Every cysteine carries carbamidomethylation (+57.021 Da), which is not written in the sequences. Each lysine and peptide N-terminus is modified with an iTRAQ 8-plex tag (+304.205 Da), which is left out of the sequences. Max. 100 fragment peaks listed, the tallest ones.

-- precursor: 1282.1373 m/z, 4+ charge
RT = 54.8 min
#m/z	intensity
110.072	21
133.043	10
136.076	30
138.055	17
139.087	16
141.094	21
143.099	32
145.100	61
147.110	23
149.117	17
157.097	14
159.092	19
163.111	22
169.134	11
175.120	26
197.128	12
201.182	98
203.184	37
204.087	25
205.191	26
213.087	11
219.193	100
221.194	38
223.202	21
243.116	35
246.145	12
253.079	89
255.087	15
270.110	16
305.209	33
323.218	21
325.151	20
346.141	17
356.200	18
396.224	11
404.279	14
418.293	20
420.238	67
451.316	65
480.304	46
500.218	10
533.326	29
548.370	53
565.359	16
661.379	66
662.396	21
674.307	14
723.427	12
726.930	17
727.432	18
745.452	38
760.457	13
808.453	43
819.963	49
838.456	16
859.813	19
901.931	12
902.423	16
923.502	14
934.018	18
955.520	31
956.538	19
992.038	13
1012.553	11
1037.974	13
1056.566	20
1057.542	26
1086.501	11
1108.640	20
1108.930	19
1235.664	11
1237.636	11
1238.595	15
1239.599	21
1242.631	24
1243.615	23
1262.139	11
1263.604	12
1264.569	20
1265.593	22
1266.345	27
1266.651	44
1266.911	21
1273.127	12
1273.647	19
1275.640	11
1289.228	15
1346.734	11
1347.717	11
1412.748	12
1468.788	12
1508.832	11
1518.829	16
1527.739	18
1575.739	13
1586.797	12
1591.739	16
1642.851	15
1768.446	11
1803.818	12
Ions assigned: y1 = 451.316; y2 = 548.370; y9 2+ = 726.930; y11 2+ = 819.963; y13 2+ = 934.018; y16 2+ = 1289.228; y16 3+ = 859.813; y17 2+ = 1346.734; y19 2+ = 1468.788; y20 3+ = 1012.553; b1 = 420.238; b2 = 533.326; b3 = 661.379; b4 = 808.453; b5 = 955.520; b6 = 1056.566; b8 = 1242.631; b11 = 1575.739; int(PDG) = 270.110; immonium Y = 136.076; y9 2+ iso1 = 727.432
Call: DLQFFTGESMDPDGM(ox)VVLMDYKDIDGEERPVLYFPK
Confidence: outside chance
Also possible: DLQFFTGESM(ox)DPDGMVVLMDYKDIDGEERPVLYFPK [outside chance]; DLQFFTGESMDPDGMVVLM(ox)DYKDIDGEERPVLYFPK [outside chance]
Localization is not certain.

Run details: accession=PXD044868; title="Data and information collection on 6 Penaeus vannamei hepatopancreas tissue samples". Sample source (organism): Penaeus vannamei. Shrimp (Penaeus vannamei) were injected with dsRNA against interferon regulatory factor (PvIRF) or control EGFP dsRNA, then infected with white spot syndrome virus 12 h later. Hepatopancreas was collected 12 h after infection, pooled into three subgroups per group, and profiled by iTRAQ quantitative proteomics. Sample conditions: material: hepatopancreas; treatment: white spot syndrome virus infection; time: 12 h post infection. Digestion of the proteins employed trypsin. Mass spectrometer used: Q Exactive HF.